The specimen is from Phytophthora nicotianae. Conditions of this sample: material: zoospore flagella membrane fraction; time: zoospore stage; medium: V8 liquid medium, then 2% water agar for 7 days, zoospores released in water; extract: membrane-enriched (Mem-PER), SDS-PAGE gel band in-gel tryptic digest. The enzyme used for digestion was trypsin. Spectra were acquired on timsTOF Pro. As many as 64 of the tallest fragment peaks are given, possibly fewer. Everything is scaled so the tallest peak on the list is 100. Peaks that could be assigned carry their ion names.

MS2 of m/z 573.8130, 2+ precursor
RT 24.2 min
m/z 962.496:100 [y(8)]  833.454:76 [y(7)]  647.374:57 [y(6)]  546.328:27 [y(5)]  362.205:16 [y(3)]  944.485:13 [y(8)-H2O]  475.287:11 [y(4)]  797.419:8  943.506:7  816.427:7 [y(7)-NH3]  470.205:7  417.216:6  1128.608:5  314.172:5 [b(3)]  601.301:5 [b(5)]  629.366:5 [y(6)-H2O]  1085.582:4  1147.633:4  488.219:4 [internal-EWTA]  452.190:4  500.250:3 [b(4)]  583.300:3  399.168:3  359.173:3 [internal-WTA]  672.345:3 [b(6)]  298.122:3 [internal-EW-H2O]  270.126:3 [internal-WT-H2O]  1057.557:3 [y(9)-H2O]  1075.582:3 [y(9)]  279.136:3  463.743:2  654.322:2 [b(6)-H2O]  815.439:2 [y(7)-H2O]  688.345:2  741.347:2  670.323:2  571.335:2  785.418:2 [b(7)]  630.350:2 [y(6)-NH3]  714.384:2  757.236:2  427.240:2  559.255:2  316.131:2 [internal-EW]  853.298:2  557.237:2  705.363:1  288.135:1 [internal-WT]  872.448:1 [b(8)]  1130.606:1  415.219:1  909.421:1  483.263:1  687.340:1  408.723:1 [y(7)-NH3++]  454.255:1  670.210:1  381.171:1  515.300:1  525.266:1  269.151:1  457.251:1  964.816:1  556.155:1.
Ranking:
  AIEWTAISQK | confident, 99%
Molecular formula: C52H83N13O16 | Calculated monoisotopic mass: 1145.6081 Da | Bond coverage: 8 of 9 | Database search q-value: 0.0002 | Taxon: Phytophthora nicotianae | Observed mass: 1145.611 Da